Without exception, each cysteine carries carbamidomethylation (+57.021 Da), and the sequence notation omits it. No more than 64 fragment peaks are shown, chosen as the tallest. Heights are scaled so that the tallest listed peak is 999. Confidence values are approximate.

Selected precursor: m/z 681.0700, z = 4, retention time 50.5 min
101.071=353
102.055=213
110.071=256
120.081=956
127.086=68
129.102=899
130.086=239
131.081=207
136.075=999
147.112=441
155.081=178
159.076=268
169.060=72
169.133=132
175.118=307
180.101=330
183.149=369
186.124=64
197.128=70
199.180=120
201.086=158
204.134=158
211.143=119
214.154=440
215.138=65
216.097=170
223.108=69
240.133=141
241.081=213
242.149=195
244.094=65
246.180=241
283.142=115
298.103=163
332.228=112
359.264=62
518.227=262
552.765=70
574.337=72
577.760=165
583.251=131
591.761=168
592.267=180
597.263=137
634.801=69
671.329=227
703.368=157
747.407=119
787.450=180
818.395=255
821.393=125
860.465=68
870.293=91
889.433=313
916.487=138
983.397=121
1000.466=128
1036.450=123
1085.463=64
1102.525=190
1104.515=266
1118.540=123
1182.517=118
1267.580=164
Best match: TGPIQDHTGDGNFIYSQADENQKGK isolated at M+1
Posterior probability: 0.90
Other possibilities: n/a
Monoisotopic mass: 2719.2474 Da
Matched intensity: 63%
Bonds covered: 11 of 24
Source protein: Neuropilin-1 (NRP1, O14786)
Position in protein: 680-704
Protein's organism: Homo sapiens
Neutral mass: 2720.251 Da (M+1 peak)
Residues the ladder does not order: T1-G2, P3-G11, F13-I14, S16-Q17, E20-Q22
Ions assigned: 147.112 y1 | 204.134 y2 | 332.228 y3 | 703.368 y6 | 818.395 y7 | 889.433 y8 | 1104.515 y10 | 552.765 y10^2 | 1267.580 y11 | 821.393 y14^2 | 159.076 b2 | 597.263 b12^2 | 129.102 y1-H2O | 130.086 y1-NH3 | 186.124 y2-H2O | 1000.466 y9-NH3 | 131.081 a2 | 127.086 internal GP-CO | 155.081 internal GP | 183.149 internal PI-CO | 211.143 internal PI | 214.154 internal IQ-CO | 216.097 internal SQ | 242.149 internal IQ | 244.094 internal QD | 101.071 immonium Q | 102.055 immonium E | 110.071 immonium H | 120.081 immonium F | 136.075 immonium Y

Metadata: Organism: Homo sapiens. Recorded for this sample: material: primary fibroblasts; treatment: untreated control; extract: nuclear protein fraction; method: LC-MS/MS Q Exactive, data-dependent, label-free. Proteins were proteolysed with trypsin. MS/MS fragmentation: HCD.